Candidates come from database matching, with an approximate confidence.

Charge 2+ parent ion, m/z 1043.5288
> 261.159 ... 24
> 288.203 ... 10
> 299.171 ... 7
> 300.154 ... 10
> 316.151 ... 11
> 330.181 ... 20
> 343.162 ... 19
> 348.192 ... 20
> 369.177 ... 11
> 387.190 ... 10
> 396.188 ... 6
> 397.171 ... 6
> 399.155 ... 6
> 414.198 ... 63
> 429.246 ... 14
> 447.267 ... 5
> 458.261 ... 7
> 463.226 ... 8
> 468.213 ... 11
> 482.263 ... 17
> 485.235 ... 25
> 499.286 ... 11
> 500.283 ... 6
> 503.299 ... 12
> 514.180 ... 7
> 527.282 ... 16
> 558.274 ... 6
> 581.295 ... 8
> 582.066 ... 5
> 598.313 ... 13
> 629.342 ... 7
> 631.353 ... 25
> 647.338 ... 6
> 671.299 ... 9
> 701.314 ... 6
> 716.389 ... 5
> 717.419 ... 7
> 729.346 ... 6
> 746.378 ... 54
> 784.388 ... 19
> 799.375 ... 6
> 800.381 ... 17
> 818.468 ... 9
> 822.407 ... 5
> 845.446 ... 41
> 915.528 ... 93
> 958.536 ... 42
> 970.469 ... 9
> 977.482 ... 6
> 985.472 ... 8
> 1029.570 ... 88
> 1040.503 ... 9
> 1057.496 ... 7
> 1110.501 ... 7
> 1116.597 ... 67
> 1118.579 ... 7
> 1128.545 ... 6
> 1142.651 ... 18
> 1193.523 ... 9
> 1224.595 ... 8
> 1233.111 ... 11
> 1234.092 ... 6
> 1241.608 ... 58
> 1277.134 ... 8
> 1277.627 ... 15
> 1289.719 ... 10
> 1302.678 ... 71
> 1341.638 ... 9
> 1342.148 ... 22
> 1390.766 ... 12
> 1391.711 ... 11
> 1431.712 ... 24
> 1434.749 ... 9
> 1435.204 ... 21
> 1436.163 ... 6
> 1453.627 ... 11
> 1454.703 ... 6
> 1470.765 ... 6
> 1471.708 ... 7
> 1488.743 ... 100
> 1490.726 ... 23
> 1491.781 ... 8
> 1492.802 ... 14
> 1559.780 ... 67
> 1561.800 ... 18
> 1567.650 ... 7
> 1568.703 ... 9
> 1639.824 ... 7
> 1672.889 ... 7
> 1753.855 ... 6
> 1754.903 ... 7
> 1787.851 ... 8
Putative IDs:
- AINDLAGEWSALVDQSQLR | 99%
Chemical formula: C90H144N26O31
Calculated monoisotopic mass: 2085.0491 Da
Error: -2.9 ppm
Intensity explained: 55%
Backbone bonds with an ion: 14 of 18
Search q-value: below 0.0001
Source protein: STAS/SEC14 domain-containing protein (MXAN_6351, Q1CYP8)
Protein's organism: Myxococcus xanthus
Neutral mass: 2085.043 Da
Fragment ions: [(288.203, "y2"), (299.171, "b3"), (300.154, "int. DLA"), (343.162, "int. IND"), (396.188, "b4-H2O"), (397.171, "b4-NH3"), (414.198, "b4"), (499.286, "a5"), (503.299, "y4"), (527.282, "b5"), (581.295, "b6-NH3"), (598.313, "b6"), (631.353, "y5"), (729.346, "y6-NH3"), (746.378, "y6"), (784.388, "b8"), (845.446, "y7"), (958.536, "y8"), (970.469, "b9"), (1029.570, "y9"), (1057.496, "b10"), (1116.597, "y10"), (1128.545, "b11"), (1224.595, "b12-NH3"), (1241.608, "b12"), (1302.678, "y11"), (1431.712, "y12"), (1471.708, "y13-NH3"), (1488.743, "y13"), (1559.780, "y14")]
Likely co-fragmented peptide: LFSVEAPDADDSKDFTTFLNPTSLQTLR (3+), giving b2 261.159, b3 348.192, b6 647.338, y7 818.468, y8 915.528, y10 1142.651, y11 1289.719, y12 1390.766

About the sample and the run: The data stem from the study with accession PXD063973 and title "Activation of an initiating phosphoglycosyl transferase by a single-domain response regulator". Species: Myxococcus xanthus DK 1622. Sample details: strain: DK1622 background; material: cells. Cleaved with trypsin. Spectra from Orbitrap Exploris 480, fragmentation method HCD.